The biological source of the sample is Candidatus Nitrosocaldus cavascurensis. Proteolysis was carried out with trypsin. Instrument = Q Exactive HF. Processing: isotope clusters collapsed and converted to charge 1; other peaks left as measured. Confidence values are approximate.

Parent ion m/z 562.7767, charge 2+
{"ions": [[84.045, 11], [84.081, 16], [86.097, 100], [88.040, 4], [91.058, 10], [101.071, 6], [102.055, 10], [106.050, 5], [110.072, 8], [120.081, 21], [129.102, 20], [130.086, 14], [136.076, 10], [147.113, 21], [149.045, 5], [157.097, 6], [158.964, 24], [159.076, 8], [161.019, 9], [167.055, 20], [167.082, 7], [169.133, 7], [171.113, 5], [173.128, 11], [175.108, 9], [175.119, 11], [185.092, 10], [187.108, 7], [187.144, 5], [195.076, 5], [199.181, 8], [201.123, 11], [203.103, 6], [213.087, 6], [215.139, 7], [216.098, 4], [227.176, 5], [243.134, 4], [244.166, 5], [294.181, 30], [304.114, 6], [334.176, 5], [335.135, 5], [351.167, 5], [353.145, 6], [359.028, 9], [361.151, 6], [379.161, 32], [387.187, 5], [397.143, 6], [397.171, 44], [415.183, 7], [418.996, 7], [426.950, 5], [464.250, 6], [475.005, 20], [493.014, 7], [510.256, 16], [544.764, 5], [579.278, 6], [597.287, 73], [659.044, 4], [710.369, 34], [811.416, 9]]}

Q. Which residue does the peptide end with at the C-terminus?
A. The residue is lysine (K).

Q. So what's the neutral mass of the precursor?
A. 1123.539 Da, from (m/z − 1.00728) × 2.

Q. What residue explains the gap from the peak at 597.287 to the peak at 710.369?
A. Gap: 113.082 | Match: leucine or isoleucine (L/I) | Residue mass: 113.084

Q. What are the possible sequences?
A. [Gln->pyro-Glu]-QTTTLSSEFK - almost certain

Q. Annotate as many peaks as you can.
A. y1 +K at 147.113; y2 +F at 294.181; y4 +SE at 510.256; y5 +S at 597.287; y6 +L at 710.369; y7 +T at 811.416; b2 +[Gln->pyro-Glu]-QT at 213.087; b4 +TT at 415.183; y1-H2O at 129.102; y1-NH3 at 130.086; y5-H2O at 579.278; b2-H2O at 195.076; b4-H2O at 397.171; a1 at 84.045; a2 at 185.092; a4 at 387.187; internal LS-CO at 173.128; internal TT-CO at 175.108; internal TL-CO at 187.144; internal LS at 201.123; internal TT at 203.103; internal TL at 215.139; internal SSE at 304.114; imm(K-NH3) at 84.081; imm(L/I) at 86.097; imm(Q) at 101.071; imm(E) at 102.055; imm(F) at 120.081

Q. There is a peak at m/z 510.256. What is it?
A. m/z: 510.256 | Ion: y4 | Description: the last 4 residues (SEFK), charge 1+

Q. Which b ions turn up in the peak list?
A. b2 and b4.